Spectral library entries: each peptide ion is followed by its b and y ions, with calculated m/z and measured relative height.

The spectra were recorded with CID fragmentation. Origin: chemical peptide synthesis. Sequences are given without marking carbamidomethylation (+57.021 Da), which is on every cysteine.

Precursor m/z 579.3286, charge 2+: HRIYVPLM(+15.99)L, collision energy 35
279.137 130 y2
294.167 40 b2
392.221 20 y3
407.251 20 b3
440.264 90 b7++
489.274 910 y4
513.781 520 b8++
570.315 360 b4
588.343 60 y5
669.383 1000 b5
766.436 10 b6
864.490 20 y7
879.520 150 b7

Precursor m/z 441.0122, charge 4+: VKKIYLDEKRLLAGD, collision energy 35
134.045 151 y1
191.066 182 y2
211.476 45 b5+++
228.171 45 b2
249.171 45 b6+++
262.103 45 y3
316.710 15 b5++
330.527 15 b8+++
339.517 61 y9+++
356.266 106 b3
373.252 30 b6++
375.187 76 y4
377.212 61 y10+++
386.737 303 y7++
425.259 106 b10+++
430.766 424 b7++
431.566 273 y11+++
451.259 1000 y8++
462.954 30 b11+++
469.350 76 b4
495.287 348 b8++
500.648 167 b12+++
508.772 288 y9++
511.959 91 y13+++
524.328 379 b13+++
543.335 879 b14+++
554.658 91 y14+++
565.314 227 y10++
632.413 30 b5
644.373 30 y6
646.846 182 y11++
693.927 30 b11++
703.388 61 y12++
750.469 121 b12++

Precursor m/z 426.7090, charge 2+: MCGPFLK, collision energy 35
147.113 30 y1
260.197 20 y2
292.078 350 b2
349.100 20 b3
361.189 80 y6++
504.318 40 y4
561.340 1000 y5
593.221 20 b5
706.305 80 b6
721.370 450 y6

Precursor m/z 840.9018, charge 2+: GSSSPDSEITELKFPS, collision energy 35
319.125 20 b4
350.171 430 y3
416.178 20 b5
478.266 610 y4
531.205 60 b6
532.287 30 y9++
575.803 20 y10++
591.350 250 y5
618.237 20 b7
666.320 10 b13++
681.843 510 y12++
720.393 180 y6
725.359 130 y13++
739.854 180 b14++
747.279 80 b8
768.875 50 y14++
788.380 180 b15++
812.391 30 y15++
821.440 380 y7
860.363 140 b9
934.524 140 y8
961.411 80 b10
1063.567 60 y9
1090.453 240 b11
1150.599 100 y10
1203.538 460 b12
1265.626 10 y11
1331.633 490 b13
1362.679 220 y12
1449.711 10 y13
1478.701 1000 b14

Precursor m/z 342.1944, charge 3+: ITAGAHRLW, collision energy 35
205.097 10 y1
215.139 130 b2
306.174 20 y4++
370.204 50 y6++
405.722 1000 y7++
410.743 10 b8++
456.246 960 y8++

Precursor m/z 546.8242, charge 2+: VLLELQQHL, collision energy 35
213.160 360 b2
269.161 60 y2
326.244 150 b3
384.206 10 y6++
397.219 100 y3
440.748 820 y7++
455.286 200 b4
481.277 230 b8++
497.290 110 y8++
525.278 290 y4
568.370 170 b5
638.362 460 y5
696.429 100 b6
767.405 540 y6
824.488 40 b7
880.489 1000 y7
961.547 10 b8
993.573 20 y8

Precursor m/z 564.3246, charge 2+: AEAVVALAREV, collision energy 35
201.087 50 b2
247.129 130 y2
272.124 100 b3
371.193 210 b4
403.230 330 y3
441.264 310 b9++
464.285 10 y9++
470.261 260 b5
474.267 480 y4
505.785 1000 b10++
528.806 30 y10++
541.298 420 b6
587.351 270 y5
654.382 320 b7
658.388 410 y6
725.419 290 b8
757.457 380 y7
856.525 50 y8
881.520 740 b9
927.562 70 y9
1010.563 260 b10

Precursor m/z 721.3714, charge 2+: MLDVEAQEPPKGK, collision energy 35
204.134 10 y2
245.132 40 b2
332.229 30 y3
360.159 200 b3
427.740 10 y8++
429.282 70 y4
459.227 50 b4
492.261 10 y9++
526.335 1000 y5
541.796 130 y10++
588.270 80 b5
599.309 220 y11++
619.808 20 b11++
648.319 40 b12++
655.377 160 y6
659.307 80 b6
783.436 90 y7
787.365 90 b7
854.473 330 y8
916.408 360 b8
983.516 330 y9
1013.461 30 b9
1082.584 90 y10
1197.611 120 y11
1238.609 40 b11
1295.630 30 b12

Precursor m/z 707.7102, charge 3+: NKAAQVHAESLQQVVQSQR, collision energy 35
257.143 20 b5++
259.638 10 y4++
303.178 60 y2
314.182 50 b3
375.206 40 b7++
385.219 30 b4
390.210 290 y3
410.725 30 b8++
422.735 20 y7++
475.246 110 b9++
486.765 50 y8++
513.278 40 b5
518.268 540 y4
543.307 30 y9++
575.304 280 b11++
586.823 30 y10++
612.346 70 b6
617.337 780 y5
639.333 650 b12++
651.344 60 y11++
686.863 70 y12++
716.405 330 y6
749.405 70 b7
752.897 1000 b14++
755.392 110 y13++
802.431 330 b15++
804.926 40 y14++
820.442 30 b8
844.464 370 y7
866.460 250 b16++
868.956 40 y15++
904.474 250 y16++
909.977 120 b17++
939.993 50 y17++
949.485 50 b9
972.522 170 y8
974.006 130 b18++
1004.040 40 y18++
1036.517 40 b10
1085.606 30 y9
1149.601 90 b11
1172.638 30 y10
1277.660 40 b12
1372.718 10 y12

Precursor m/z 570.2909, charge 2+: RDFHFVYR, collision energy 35
175.119 310 y1
272.135 390 b2
278.635 40 b4++
292.663 10 y4++
338.182 110 y2
352.169 350 b5++
361.193 90 y5++
401.703 350 b6++
419.204 90 b3
434.727 160 y6++
437.251 160 y3
483.235 200 b7++
492.240 200 y7++
556.263 410 b4
584.319 190 y4
703.331 250 b5
721.378 230 y5
802.399 610 b6
868.446 1000 y6
965.463 800 b7
983.473 470 y7

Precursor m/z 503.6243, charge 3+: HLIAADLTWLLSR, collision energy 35
175.119 62 y1
244.663 25 y4++
251.150 25 b2
262.151 337 y2
311.171 12 b6++
337.703 225 y5++
364.234 12 b3
367.713 88 b7++
375.235 550 y3
388.227 137 y6++
418.237 288 b8++
435.271 413 b4
444.769 38 y7++
488.319 550 y4
511.277 50 b9++
567.819 612 b10++
621.336 150 b6
624.361 1000 b11++
629.861 38 y11++
667.877 200 b12++
674.398 213 y5
734.420 112 b7
775.446 62 y6
835.467 125 b8
1021.547 50 b9

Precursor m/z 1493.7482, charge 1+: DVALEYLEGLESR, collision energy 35
561.299 190 y5
690.342 10 y6
691.330 20 b6
803.426 20 y7
804.414 20 b7
933.456 10 b8
966.489 300 y8
990.478 30 b9
1095.532 20 y9
1103.562 10 b10
1208.616 30 y10
1279.653 60 y11
1378.721 1000 y12

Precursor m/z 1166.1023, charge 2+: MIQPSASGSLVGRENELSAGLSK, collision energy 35
373.190 20 b3
404.250 60 y4
475.287 60 y5
562.320 130 y6
628.312 20 b6
642.840 20 b13++
675.404 100 y7
764.383 10 b15++
772.366 30 b8
780.423 20 y15++
804.446 30 y8
808.934 20 y16++
828.904 10 b16++
852.450 40 y17++
859.398 20 b9
885.446 20 b17++
887.968 40 y18++
918.489 100 y9
928.962 30 b18++
931.484 30 y19++
964.481 20 b19++
972.482 130 b10
980.011 1000 y20++
992.991 60 b20++
1044.040 160 y21++
1047.532 40 y10
1049.533 60 b21++
1071.550 40 b11
1093.050 30 b22++
1100.582 50 y22++
1128.572 20 b12
1203.633 30 y11
1260.654 220 y12
1284.673 90 b13
1359.723 70 y13
1413.715 90 b14
1472.807 30 y14
1527.758 50 b15
1559.839 30 y15
1616.860 70 y16
1656.801 140 b16
1703.892 70 y17
1769.885 140 b17
1774.929 40 y18
1856.917 60 b18
1861.961 20 y19
1927.954 60 b19
1959.014 130 y20
1984.976 30 b20

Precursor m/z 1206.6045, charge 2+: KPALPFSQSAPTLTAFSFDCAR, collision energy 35
406.187 100 y3
410.276 80 b4
521.214 20 y4
654.397 40 b6
668.282 30 y5
693.330 10 y12++
728.848 20 y13++
741.429 50 b7
755.314 110 y6
869.488 70 b8
872.967 10 b17++
902.383 120 y7
946.501 20 b18++
956.520 70 b9
973.420 130 y8
1001.970 140 y18++
1004.015 10 b19++
1027.557 290 b10
1058.512 230 y19++
1074.467 200 y9
1094.031 60 y20++
1119.549 20 b21++
1124.610 20 b11
1142.557 200 y21++
1187.551 120 y10
1288.599 20 y11
1338.742 90 b13
1385.652 1000 y12
1439.789 40 b14
1456.689 250 y13
1510.826 50 b15
1543.721 300 y14
1657.895 100 b16
1671.780 100 y15
1744.927 20 b17
1758.812 160 y16
1891.995 20 b18
1905.880 50 y17